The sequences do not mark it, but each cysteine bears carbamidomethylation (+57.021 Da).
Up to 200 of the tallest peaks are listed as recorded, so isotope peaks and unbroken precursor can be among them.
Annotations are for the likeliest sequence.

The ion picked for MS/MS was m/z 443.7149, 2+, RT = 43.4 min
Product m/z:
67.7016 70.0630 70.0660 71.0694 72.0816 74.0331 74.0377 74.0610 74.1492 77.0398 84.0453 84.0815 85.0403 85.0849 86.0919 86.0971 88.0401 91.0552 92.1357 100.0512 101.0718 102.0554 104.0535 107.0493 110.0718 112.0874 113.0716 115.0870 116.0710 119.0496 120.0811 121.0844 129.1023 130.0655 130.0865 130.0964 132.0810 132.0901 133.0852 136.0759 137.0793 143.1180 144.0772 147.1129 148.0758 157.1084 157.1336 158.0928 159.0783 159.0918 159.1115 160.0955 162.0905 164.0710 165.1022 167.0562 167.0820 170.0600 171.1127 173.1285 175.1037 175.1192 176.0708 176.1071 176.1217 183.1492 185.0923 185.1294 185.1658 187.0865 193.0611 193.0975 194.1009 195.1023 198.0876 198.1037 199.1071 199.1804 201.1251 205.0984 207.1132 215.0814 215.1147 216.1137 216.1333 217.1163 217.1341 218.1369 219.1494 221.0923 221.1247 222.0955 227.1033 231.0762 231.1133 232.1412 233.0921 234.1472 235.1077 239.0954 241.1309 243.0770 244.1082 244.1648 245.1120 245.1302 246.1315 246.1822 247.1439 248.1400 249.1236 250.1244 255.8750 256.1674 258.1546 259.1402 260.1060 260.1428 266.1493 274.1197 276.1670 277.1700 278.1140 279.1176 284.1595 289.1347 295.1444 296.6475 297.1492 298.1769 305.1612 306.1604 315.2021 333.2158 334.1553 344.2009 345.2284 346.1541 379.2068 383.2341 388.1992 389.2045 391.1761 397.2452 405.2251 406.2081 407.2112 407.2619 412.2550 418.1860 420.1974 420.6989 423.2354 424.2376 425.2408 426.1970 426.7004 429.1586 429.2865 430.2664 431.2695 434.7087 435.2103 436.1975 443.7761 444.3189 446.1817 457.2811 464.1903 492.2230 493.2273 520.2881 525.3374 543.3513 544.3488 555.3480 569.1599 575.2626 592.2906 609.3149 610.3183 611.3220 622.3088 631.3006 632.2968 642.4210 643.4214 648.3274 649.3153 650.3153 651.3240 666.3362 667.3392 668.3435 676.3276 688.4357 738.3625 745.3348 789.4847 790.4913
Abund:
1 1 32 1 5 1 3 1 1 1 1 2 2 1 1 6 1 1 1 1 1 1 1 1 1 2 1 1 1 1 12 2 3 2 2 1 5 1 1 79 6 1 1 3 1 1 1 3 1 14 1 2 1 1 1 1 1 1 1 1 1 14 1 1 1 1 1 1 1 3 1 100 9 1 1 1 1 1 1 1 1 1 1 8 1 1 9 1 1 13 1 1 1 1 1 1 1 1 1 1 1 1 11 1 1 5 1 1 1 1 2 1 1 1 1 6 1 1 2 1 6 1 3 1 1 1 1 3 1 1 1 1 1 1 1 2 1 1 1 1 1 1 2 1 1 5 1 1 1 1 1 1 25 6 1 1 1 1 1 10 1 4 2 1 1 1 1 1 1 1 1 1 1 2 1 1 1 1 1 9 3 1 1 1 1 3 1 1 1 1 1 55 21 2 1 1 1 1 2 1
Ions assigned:
y1 +R 175.1192
y2 +T 276.1670
y3 +F 423.2354
y4 +W 609.3149
y4 2+ 305.1612
y5 +G 666.3362
b2 +GY 221.0923
b3 +G 278.1140
b4 +W 464.1903
y1-H2O 157.1084
y1-NH3 158.0928
y2-H2O 258.1546
y2-NH3 259.1402
y3-H2O 405.2251
y3-NH3 406.2081
y4-NH3 592.2906
y4-NH3 2+ 296.6475
y5-H2O 648.3274
y5-NH3 649.3153
b3-H2O 260.1060
b4-H2O 446.1817
a2 193.0975
a4 436.1975
precursor-H2O 2+ 434.7087
int(GW-CO) 216.1137
int(FT-H2O) 231.1133
int(GW) 244.1082
int(FT) 249.1236
int(WF-CO) 306.1604
int(WF) 334.1553
int(GWF) 391.1761
int(GWFT) 492.2230
immonium T 74.0610
immonium R-NH3 112.0874
immonium F 120.0811
immonium Y 136.0759
immonium W 159.0918
immonium F isotope 121.0844
immonium Y isotope 137.0793
immonium W isotope 160.0955
y1 isotope 176.1217
a2 isotope 194.1009
a2 2nd isotope 195.1023
int(GW-CO) isotope 217.1163
b2 isotope 222.0955
int(GW) isotope 245.1120
int(FT) isotope 250.1244
y2-NH3 isotope 260.1428
y2 isotope 277.1700
b3 isotope 279.1176
y4-NH3 2+ isotope 297.1492
y3-NH3 isotope 407.2112
y3 isotope 424.2376
y3 2nd isotope 425.2408
precursor-H2O 2+ isotope 435.2103
int(GWFT) isotope 493.2273
y4 isotope 610.3183
y4 2nd isotope 611.3220
y5-NH3 isotope 650.3153
y5-NH3 2nd isotope 651.3240
y5 isotope 667.3392
y5 2nd isotope 668.3435
Rank 1: GYGWFTR, probability 99%
PTMs: none; Elemental formula: C43H55N11O10; Calculated monoisotopic mass: 885.4133 Da; Precursor mass error: +2.2 ppm; Intensity explained: 72%; Backbone bonds with an ion: 5 of 6; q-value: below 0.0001; Order not shown by the fragments: G1-Y2

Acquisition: Protease: trypsin. For these spectra the fragmentation method was HCD.